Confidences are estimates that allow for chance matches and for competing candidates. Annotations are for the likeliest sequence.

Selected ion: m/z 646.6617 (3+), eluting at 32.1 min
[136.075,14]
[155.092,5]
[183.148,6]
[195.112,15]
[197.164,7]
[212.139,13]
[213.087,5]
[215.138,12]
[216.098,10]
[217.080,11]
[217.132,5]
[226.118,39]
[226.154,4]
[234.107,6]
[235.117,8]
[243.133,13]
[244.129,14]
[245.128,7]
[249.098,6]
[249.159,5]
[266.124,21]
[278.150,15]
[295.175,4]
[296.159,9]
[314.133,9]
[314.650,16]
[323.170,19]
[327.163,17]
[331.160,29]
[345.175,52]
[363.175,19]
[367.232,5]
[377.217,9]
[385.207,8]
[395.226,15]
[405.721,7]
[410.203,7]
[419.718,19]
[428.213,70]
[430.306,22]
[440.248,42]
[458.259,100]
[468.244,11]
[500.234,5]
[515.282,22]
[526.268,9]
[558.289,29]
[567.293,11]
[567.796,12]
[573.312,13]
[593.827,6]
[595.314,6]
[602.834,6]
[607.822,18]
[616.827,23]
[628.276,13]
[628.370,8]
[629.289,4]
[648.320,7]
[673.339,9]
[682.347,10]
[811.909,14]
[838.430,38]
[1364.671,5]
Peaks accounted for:
  234.107 y2
  331.160 y3
  428.213 y4
  266.124 b2
  363.175 b3
  500.234 b4
  314.650 b5++
  838.430 b7
  419.718 b7++
  468.244 b8++
  567.293 b10++
  616.827 b11++
  682.347 b12++
  216.098 y2-H2O
  217.080 y2-NH3
  314.133 y3-NH3
  410.203 y4-H2O
  249.098 b2-NH3
  558.289 b10-H2O++
  607.822 b11-H2O++
  673.339 b12-H2O++
  278.150 internal PPT-H2O
  296.159 internal PPT
  323.170 internal PPQ
  395.226 internal PPTV
  526.268 internal PPTVM
  573.312 internal PHQPL
  567.796 b10++ iso1
Interpretation: HQPHQPLPPTVMFPPQS
Probability correct: 0.99
Chemical formula: C89H132N24O23S
Theoretical neutral mass: 1936.9618 Da
Backbone bonds with an ion: 12 of 16
Protein match: Beta-casein (CSN2, P02666)
Residues: 160-176
Organism: Bos taurus
Measured neutral mass: 1936.963 Da
Order not shown by the fragments: H1-Q2, P6-L7, P9-T10, Q16-S17

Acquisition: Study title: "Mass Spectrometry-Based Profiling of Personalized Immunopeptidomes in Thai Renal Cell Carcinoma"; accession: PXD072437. The origin of the sample is Homo sapiens. The sample: material: kidney tumour tissue; clinical group: renal cell carcinoma; extract: HLA class I immunopeptides (W6/32 immunoprecipitation); fraction: 3. The samples were not digested with a protease. Note that the instrument was Q Exactive HF.